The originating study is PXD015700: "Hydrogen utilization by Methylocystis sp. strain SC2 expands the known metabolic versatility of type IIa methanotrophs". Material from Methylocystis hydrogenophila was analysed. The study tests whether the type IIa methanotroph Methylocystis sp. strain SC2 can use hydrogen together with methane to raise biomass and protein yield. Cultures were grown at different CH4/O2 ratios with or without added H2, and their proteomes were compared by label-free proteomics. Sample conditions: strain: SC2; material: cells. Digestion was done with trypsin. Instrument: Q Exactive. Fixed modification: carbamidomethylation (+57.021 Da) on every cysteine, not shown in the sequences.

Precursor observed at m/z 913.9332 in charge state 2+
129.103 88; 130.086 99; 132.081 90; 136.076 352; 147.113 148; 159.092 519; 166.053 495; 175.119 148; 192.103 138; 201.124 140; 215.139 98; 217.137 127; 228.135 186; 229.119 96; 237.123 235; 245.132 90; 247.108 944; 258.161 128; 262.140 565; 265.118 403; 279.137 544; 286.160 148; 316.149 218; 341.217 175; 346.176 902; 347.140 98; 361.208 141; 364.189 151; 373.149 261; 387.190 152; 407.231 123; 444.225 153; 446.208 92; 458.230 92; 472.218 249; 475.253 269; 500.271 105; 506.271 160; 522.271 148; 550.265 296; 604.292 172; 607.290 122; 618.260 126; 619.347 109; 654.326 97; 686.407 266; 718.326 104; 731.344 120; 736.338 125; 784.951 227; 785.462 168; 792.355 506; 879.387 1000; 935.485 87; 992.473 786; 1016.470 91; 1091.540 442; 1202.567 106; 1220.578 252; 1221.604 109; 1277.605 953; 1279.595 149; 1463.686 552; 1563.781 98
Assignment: YTVWGEVISGMENVDK
ID confidence: 0.99
Modifications: none | Elemental formula: C81H123N19O27S | Intensity explained: 68% | Neutral mass: 1825.852 Da
Peak annotations: [(129.103, "y(1)-H2O"), (130.086, "y(1)-NH3"), (136.076, "immonium Y"), (147.113, "y(1)"), (159.092, "immonium W"), (201.124, "int TV"), (229.119, "int EV"), (237.123, "a(2)"), (247.108, "b(2)-H2O"), (262.140, "y(2)"), (265.118, "b(2)"), (346.176, "b(3)-H2O"), (361.208, "y(3)"), (364.189, "b(3)"), (373.149, "int WGE"), (444.225, "int TVWG"), (472.218, "int VWGE"), (475.253, "y(4)"), (522.271, "a(4)"), (550.265, "b(4)"), (604.292, "y(5)"), (607.290, "b(5)"), (718.326, "b(6)-H2O"), (792.355, "y(7)"), (879.387, "y(8)"), (992.473, "y(9)"), (1091.540, "y(10)"), (1202.567, "y(11)-H2O"), (1220.578, "y(11)"), (1277.605, "y(12)"), (1463.686, "y(13)")]